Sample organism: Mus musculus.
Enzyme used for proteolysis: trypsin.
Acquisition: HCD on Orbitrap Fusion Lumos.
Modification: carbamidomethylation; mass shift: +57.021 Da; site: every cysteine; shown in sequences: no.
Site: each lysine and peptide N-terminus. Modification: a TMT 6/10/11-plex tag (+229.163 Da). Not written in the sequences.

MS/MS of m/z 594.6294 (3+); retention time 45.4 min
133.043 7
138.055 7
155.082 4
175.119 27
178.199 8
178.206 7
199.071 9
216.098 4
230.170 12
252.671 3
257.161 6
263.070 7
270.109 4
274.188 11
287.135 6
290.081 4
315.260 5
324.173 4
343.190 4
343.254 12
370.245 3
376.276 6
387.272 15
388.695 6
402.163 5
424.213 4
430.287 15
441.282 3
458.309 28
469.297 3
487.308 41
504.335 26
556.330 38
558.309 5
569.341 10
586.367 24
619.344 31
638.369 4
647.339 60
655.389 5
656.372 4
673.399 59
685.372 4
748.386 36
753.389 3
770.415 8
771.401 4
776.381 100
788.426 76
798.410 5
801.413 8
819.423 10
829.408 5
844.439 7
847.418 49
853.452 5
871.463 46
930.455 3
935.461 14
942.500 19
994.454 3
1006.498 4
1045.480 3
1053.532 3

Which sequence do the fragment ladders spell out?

At charge 3+, a precursor m/z of 594.6294 gives a neutral mass of 1780.866 Da.

y series, read from the C-terminus, starting from water plus a proton (19.018):
y1 175.119: +156.101 = R
y2 274.188: +99.069 = V
y3 387.272: +113.084 = L/I
y4 458.309: +71.037 = A
y5 586.367: +128.058 = Q
y6 673.399: +87.032 = S
y7 788.426: +115.027 = D
y8 935.461: +147.035 = M(+15.99)
y9 1006.498: +71.037 = A
From the last y ion up to MH+: 775.38 = residues left unassigned

b ions read from the N-terminal end; the starting point is a proton (1.007):
b1 343.254: +342.247 = L/I with the terminal +229.16
b2 430.287: +87.033 = S
b3 487.308: +57.021 = G
b4 647.339: +160.031 = C(+57.02)
b5 776.381: +129.042 = E
b6 847.418: +71.037 = A
b7 994.454: +147.036 = M(+15.99)

The matched peptide is LSGCEAM[+15.9949]DSQALVR, calculated mass 1780.865 Da. Caveat: nothing in these steps tells L from I.

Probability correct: 0.99
Annotation:
133.04	imm(C(cam))
175.12	y1
216.10	internal-SQ
230.17	tag ion
257.16	y2-NH3
263.07	internal-M[+15.9949]D
274.19	y2
287.14	internal-SQA
290.08	internal-CE
315.26	a1
343.25	b1
370.25	y3-NH3
387.27	y3
402.16	internal-DSQA
430.29	b2
441.28	y4-NH3
458.31	y4
469.30	b3-H2O
487.31	b3
569.34	y5-NH3
586.37	y5
619.34	a4
647.34	b4
655.39	y6-H2O
656.37	y6-NH3
673.40	y6
748.39	a5
770.42	y7-H2O
771.40	y7-NH3
776.38	b5
788.43	y7
819.42	a6
829.41	b6-H2O
847.42	b6
871.46	y8-CH4SO
930.46	b7-CH4SO
935.46	y8
942.50	y9-CH4SO
994.45	b7
1006.50	y9
1045.48	b8-CH4SO